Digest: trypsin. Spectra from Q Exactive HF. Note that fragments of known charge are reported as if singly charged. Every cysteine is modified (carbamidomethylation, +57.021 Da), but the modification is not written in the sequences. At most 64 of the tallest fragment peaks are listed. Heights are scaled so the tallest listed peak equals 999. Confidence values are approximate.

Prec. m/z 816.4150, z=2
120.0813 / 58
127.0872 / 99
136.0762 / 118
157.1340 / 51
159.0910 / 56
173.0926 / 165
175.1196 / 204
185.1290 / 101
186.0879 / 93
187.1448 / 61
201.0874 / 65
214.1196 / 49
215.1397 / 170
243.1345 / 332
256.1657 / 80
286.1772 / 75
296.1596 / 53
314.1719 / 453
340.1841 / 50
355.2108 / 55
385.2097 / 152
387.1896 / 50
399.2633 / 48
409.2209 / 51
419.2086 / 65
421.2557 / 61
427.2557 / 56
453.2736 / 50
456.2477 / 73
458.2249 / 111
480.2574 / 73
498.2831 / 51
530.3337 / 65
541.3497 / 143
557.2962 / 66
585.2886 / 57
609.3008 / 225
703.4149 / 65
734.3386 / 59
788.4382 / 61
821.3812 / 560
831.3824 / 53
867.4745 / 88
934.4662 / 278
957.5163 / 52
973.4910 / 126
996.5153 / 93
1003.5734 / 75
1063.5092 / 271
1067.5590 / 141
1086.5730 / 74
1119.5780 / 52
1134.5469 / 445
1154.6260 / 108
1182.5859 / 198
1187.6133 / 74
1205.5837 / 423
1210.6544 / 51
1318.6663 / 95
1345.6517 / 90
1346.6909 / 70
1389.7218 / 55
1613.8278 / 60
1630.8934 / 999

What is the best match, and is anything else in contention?
IEALAAELPDAEAYR (99%)

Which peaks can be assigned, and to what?
136.0762,immonium Y
157.1340,int. AL-CO
173.0926,int. EA-CO
175.1196,y_1
185.1290,int. AL
201.0874,int. EA
215.1397,a_2
243.1345,b_2
256.1657,int. ALA
286.1772,a_3
296.1596,b_3-H2O
314.1719,b_3
385.2097,int. EALA
399.2633,a_4
409.2209,y_3
427.2557,b_4
609.3008,y_5
821.3812,y_7
934.4662,y_8
1063.5092,y_9
1134.5469,y_10
1205.5837,y_11
1318.6663,y_12

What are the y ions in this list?
y1, y3, y5, y7, y8, y9, y10, y11 and y12.

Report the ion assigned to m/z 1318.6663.
m/z 1318.6663, ion y_12, the last 12 residues (LAAELPDAEAYR), charge 1+.

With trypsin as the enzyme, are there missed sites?
It has none.

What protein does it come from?
NADP-dependent 3-hydroxy acid dehydrogenase YdfG (ydfG, A0ABY3Z3P7), residues 49 to 63.